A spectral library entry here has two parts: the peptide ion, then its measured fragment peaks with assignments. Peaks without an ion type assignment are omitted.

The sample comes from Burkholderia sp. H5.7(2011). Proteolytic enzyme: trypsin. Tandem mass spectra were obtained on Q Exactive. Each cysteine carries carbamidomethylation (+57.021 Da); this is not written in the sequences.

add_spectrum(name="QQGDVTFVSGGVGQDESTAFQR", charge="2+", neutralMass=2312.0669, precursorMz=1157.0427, peakList=[(175.119, 13, "y1"), (239.116, 4, "b2-H2O"), (240.098, 20, "b2-NH3"), (257.123, 5, "b2"), (297.120, 4, "b3-NH3"), (303.176, 7, "y2"), (411.162, 14, "b4-H2O"), (412.143, 46, "b4-NH3"), (429.173, 5, "b4"), (450.247, 13, "y3"), (510.232, 6, "b5-H2O"), (511.214, 22, "b5-NH3"), (521.283, 5, "y4"), (528.238, 13, "b5"), (612.262, 27, "b6-NH3"), (622.332, 6, "y5"), (629.283, 5, "b6"), (709.359, 16, "y6"), (758.347, 5, "b7-H2O"), (838.404, 29, "y7"), (857.413, 5, "b8-H2O"), (858.396, 12, "b8-NH3"), (944.434, 4, "b9-H2O"), (953.417, 12, "y8"), (1138.516, 44, "y10"), (1148.039, 35, "precursor-H2O(2+)"), (1237.591, 6, "y11"), (1294.602, 7, "y12"), (1351.623, 44, "y13"), (1421.639, 5, "y14-NH3"), (1438.654, 100, "y14"), (1537.725, 30, "y15"), (1684.764, 25, "y16"), (1785.818, 20, "y17")])
Probability: 99%